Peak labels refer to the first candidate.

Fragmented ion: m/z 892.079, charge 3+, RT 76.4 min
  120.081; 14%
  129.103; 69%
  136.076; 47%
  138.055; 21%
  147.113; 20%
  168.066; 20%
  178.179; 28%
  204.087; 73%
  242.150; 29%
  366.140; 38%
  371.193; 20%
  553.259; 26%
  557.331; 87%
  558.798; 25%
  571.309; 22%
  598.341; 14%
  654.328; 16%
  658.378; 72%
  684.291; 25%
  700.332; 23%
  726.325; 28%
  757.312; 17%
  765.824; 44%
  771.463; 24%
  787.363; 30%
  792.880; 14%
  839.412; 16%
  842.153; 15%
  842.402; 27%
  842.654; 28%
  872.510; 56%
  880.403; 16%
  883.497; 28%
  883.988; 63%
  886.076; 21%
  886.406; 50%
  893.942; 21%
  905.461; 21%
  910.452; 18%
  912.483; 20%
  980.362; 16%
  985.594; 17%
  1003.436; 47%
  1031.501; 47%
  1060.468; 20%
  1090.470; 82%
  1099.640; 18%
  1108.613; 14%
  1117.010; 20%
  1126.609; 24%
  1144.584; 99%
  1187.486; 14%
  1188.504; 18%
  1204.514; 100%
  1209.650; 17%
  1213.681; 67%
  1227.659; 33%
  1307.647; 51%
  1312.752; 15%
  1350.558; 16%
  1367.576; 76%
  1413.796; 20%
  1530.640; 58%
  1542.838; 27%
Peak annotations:
  147.113 y1 +K
  553.259 y5
  700.332 y6 +F
  787.363 y7 +S
  1003.436 y9 +DT
  1090.470 y10 +S
  1204.514 y11 +N
  1367.576 y12 +Y
  684.291 y12²⁺
  1530.640 y13 +Y
  765.824 y13²⁺
  1188.504 y21²⁺
  598.341 b6
  1031.501 b10
  1144.584 b11 +I
  1307.647 b12 +Y
  654.328 b12²⁺
  792.880 b14²⁺ +YN
  129.103 y1-H2O
  1187.486 y11-NH3
  1350.558 y12-NH3
  757.312 y13-NH3²⁺
  886.076 prec-H2O³⁺
  886.406 prec-NH3³⁺
  120.081 F immonium
  136.076 Y immonium
Proposed sequence: GLKPMAFNDGIYYNSDTSFGSFDK - 99%
Modifications: none | Molecular formula: C121H172N28O39S | Calculated mass: 2673.2057 Da | Bond coverage: 12 of 23 | Precursor neutral mass: 2673.215 Da

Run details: The proteins were cleaved with trypsin. Instrument used: Orbitrap Fusion Lumos. Fragmentation used: HCD.